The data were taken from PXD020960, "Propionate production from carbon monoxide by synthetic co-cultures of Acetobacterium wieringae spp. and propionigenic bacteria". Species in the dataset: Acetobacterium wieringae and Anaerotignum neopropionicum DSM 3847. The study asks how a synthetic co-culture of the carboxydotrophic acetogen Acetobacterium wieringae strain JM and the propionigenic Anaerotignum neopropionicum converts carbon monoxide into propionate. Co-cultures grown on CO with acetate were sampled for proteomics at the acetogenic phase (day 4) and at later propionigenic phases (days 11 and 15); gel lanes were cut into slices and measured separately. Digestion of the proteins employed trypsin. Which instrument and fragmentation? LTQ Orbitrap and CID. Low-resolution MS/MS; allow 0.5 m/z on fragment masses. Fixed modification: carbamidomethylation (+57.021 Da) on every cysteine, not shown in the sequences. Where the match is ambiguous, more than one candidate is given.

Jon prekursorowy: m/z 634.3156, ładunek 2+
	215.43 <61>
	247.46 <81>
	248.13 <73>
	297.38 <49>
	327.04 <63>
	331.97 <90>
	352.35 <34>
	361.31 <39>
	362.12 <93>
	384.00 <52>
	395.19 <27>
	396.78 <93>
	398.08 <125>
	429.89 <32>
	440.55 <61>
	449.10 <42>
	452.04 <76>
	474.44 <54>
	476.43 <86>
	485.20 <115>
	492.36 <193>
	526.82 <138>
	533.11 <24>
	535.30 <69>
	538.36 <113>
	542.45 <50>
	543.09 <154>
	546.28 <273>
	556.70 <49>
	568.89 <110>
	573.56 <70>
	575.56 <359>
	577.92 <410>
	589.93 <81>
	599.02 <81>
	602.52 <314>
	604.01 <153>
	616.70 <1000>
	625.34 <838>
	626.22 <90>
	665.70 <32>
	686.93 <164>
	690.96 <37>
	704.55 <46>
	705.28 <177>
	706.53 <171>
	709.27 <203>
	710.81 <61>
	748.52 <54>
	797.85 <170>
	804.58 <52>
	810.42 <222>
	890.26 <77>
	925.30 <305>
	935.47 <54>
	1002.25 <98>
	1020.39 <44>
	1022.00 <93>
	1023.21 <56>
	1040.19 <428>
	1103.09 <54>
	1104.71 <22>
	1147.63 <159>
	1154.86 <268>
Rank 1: INDDTYGQLTK
Reliability: confident, 99%
Not ruled out: n/a
Mods: none; Formula: C54H86N14O21; Neutral mass: 1266.617 Da
Ions assigned:
y2	248.13
y3	361.31
y7-18^2	396.78
y5	546.28
y10-18^2	568.89
y10^2	577.92
prec-18^2	625.34
b6-17	705.28
y6	709.27
y7	810.42
b8-17	890.26
y8	925.30
b9-18	1002.25
b9	1020.39
y9	1040.19